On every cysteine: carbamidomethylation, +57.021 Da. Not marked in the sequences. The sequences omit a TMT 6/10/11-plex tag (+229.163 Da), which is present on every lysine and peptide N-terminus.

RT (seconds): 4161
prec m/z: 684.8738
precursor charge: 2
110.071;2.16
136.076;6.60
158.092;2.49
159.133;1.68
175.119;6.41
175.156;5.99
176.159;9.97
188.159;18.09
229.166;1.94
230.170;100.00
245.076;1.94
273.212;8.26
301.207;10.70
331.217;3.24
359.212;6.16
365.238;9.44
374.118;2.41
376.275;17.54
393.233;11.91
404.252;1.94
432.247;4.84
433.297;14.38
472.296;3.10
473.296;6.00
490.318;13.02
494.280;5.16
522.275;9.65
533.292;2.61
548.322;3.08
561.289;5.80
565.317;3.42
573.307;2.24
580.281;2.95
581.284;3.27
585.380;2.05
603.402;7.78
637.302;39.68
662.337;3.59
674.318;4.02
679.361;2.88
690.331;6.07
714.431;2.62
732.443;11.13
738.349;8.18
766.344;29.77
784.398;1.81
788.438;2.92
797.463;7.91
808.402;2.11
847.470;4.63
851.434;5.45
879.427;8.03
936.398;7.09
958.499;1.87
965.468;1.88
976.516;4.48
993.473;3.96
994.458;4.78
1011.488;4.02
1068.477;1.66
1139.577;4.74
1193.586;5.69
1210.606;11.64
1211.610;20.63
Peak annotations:
mz,ion
376.275,y1 +K
490.318,y2 +N
603.402,y3 +I
732.443,y4 +E
847.470,y5 +D
976.516,y6 +E
393.233,b1 +Y
522.275,b2 +E
637.302,b3 +D
766.344,b4 +E
879.427,b5 +I
993.473,b6 +N
473.296,y2-NH3
714.431,y4-H2O
958.499,y6-H2O
365.238,a1
494.280,a2
738.349,a4
851.434,a5
374.118,internal EDE
136.076,Y immonium
230.170,tag ion
Leading candidate: YEDEINK [0.99]
Monoisotopic mass: 1367.7338 Da
Intensity explained: 58%
Bonds covered: 6 of 6
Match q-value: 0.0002
Neutral mass: 1367.733 Da

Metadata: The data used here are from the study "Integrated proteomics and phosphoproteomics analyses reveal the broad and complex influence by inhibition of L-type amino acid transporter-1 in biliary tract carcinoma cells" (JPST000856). The biological material was derived from Homo sapiens. Recorded for this sample: strain: KKU-213; material: biliary tract cancer cells; extract: whole proteome. The proteins were cleaved with trypsin. Instrument: Q Exactive.